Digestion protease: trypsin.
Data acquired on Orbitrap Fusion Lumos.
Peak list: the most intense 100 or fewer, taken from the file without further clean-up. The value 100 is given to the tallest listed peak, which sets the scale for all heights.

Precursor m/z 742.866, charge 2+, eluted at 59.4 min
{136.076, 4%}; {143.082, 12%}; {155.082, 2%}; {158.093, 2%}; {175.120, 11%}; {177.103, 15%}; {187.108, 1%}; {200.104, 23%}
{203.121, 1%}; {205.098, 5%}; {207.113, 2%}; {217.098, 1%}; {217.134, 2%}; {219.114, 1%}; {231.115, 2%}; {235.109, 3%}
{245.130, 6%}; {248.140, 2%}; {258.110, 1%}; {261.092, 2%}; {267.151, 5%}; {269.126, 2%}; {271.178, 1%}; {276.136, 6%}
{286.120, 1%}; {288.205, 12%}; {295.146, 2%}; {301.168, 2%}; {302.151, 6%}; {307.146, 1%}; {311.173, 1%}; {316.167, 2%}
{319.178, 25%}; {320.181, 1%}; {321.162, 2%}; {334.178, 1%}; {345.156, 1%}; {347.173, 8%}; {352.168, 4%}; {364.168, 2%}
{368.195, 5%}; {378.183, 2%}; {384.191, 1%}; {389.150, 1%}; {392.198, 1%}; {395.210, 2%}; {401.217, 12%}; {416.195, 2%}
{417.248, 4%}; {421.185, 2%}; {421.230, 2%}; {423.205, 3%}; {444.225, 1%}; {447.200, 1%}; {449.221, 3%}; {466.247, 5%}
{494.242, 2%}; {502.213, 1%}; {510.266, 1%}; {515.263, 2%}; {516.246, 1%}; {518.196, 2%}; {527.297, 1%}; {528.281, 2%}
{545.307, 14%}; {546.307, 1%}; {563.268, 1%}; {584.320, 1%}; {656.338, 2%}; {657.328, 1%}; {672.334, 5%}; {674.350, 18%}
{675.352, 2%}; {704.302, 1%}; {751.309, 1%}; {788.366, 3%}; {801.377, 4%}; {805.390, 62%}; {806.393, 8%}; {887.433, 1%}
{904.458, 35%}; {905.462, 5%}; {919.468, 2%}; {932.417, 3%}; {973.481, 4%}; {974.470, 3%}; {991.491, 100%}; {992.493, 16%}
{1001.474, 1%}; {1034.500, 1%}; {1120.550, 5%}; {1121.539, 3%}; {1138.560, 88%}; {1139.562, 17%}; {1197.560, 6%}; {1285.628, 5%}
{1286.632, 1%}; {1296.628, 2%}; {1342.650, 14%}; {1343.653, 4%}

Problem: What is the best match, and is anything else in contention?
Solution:
* AAGFFSVMEQEIR (high)

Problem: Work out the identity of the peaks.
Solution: 175.120 y1 | 288.205 y2 | 417.248 y3 | 545.307 y4 | 674.350 y5 | 805.390 y6 | 904.458 y7 | 991.491 y8 | 1138.560 y9 | 1285.628 y10 | 1342.650 y11 | 143.082 b2 | 200.104 b3 | 347.173 b4 | 494.242 b5 | 158.093 y1-NH3 | 271.178 y2-NH3 | 527.297 y4-H2O | 528.281 y4-NH3 | 656.338 y5-H2O | 657.328 y5-NH3 | 788.366 y6-NH3 | 887.433 y7-NH3 | 973.481 y8-H2O | 974.470 y8-NH3 | 1120.550 y9-H2O | 1121.539 y9-NH3 | 563.268 b6-H2O | 319.178 a4 | 466.247 a5 | 177.103 internal GF-CO | 187.108 internal SV | 205.098 internal GF | 207.113 internal FS-CO | 217.098 internal FS-H2O | 235.109 internal FS | 258.110 internal EQ | 261.092 internal ME | 267.151 internal FF-CO | 276.136 internal AGF | 295.146 internal FF | 316.167 internal FSV-H2O | 334.178 internal FSV | 352.168 internal GFF | 389.150 internal MEQ | 423.205 internal AGFF | 518.196 internal MEQE | 320.181 a4 iso1 | 546.307 y4 iso1 | 675.352 y5 iso1 | 806.393 y6 iso1 | 905.462 y7 iso1 | 992.493 y8 iso1 | 1139.562 y9 iso1 | 1286.632 y10 iso1 | 1343.653 y11 iso1